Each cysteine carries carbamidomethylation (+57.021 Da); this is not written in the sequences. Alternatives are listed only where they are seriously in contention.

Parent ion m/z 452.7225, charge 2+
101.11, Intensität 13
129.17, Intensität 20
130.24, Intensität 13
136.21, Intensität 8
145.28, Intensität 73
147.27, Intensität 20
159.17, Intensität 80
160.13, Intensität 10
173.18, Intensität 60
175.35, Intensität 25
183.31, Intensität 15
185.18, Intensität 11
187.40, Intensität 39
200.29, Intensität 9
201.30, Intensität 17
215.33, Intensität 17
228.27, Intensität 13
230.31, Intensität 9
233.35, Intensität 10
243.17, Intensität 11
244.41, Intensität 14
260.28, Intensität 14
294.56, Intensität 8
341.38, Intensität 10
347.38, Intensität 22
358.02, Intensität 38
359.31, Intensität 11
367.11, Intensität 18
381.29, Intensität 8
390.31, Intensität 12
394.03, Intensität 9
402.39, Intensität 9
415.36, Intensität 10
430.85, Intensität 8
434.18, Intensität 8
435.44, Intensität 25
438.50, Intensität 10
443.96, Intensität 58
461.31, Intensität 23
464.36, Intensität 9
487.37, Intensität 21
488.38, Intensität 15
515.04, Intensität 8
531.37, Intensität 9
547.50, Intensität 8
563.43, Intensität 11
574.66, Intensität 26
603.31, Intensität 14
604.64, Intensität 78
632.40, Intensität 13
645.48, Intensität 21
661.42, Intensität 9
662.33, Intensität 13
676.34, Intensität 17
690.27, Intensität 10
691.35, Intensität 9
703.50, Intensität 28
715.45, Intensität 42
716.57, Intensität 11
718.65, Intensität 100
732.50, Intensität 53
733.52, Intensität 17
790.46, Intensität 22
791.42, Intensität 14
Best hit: ENGTENLK
Assignment confidence: 0.75
Identified fragments:
101.11, Intensität 13 "n/a"
129.17, Intensität 20 "n/a"
130.24, Intensität 13 "n/a"
136.21, Intensität 8 "n/a"
145.28, Intensität 73 "n/a"
147.27, Intensität 20 "y1"
159.17, Intensität 80 "n/a"
160.13, Intensität 10 "n/a"
173.18, Intensität 60 "n/a"
175.35, Intensität 25 "n/a"
183.31, Intensität 15 "n/a"
185.18, Intensität 11 "n/a"
187.40, Intensität 39 "n/a"
200.29, Intensität 9 "n/a"
201.30, Intensität 17 "n/a"
215.33, Intensität 17 "n/a"
228.27, Intensität 13 "n/a"
230.31, Intensität 9 "n/a"
233.35, Intensität 10 "n/a"
243.17, Intensität 11 "n/a"
244.41, Intensität 14 "b2"
260.28, Intensität 14 "y2"
294.56, Intensität 8 "n/a"
341.38, Intensität 10 "n/a"
347.38, Intensität 22 "n/a"
358.02, Intensität 38 "n/a"
359.31, Intensität 11 "n/a"
367.11, Intensität 18 "n/a"
381.29, Intensität 8 "n/a"
390.31, Intensität 12 "n/a"
394.03, Intensität 9 "n/a"
402.39, Intensität 9 "b4"
415.36, Intensität 10 "n/a"
430.85, Intensität 8 "n/a"
434.18, Intensität 8 "n/a"
435.44, Intensität 25 "n/a"
438.50, Intensität 10 "n/a"
443.96, Intensität 58 "prec-H2O++"
461.31, Intensität 23 "n/a"
464.36, Intensität 9 "n/a"
487.37, Intensität 21 "n/a"
488.38, Intensität 15 "n/a"
515.04, Intensität 8 "n/a"
531.37, Intensität 9 "b5"
547.50, Intensität 8 "n/a"
563.43, Intensität 11 "n/a"
574.66, Intensität 26 "n/a"
603.31, Intensität 14 "n/a"
604.64, Intensität 78 "y5"
632.40, Intensität 13 "n/a"
645.48, Intensität 21 "b6"
661.42, Intensität 9 "y6"
662.33, Intensität 13 "n/a"
676.34, Intensität 17 "n/a"
690.27, Intensität 10 "n/a"
691.35, Intensität 9 "n/a"
703.50, Intensität 28 "n/a"
715.45, Intensität 42 "n/a"
716.57, Intensität 11 "n/a"
718.65, Intensität 100 "n/a"
732.50, Intensität 53 "n/a"
733.52, Intensität 17 "n/a"
790.46, Intensität 22 "n/a"
791.42, Intensität 14 "n/a"

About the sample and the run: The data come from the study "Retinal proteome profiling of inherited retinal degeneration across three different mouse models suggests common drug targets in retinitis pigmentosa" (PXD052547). The sample was prepared from Mus musculus. Digestion protease: trypsin. Mass spectrometer Orbitrap Fusion Lumos, fragmentation HCD. Fragment tolerance: 0.5 m/z.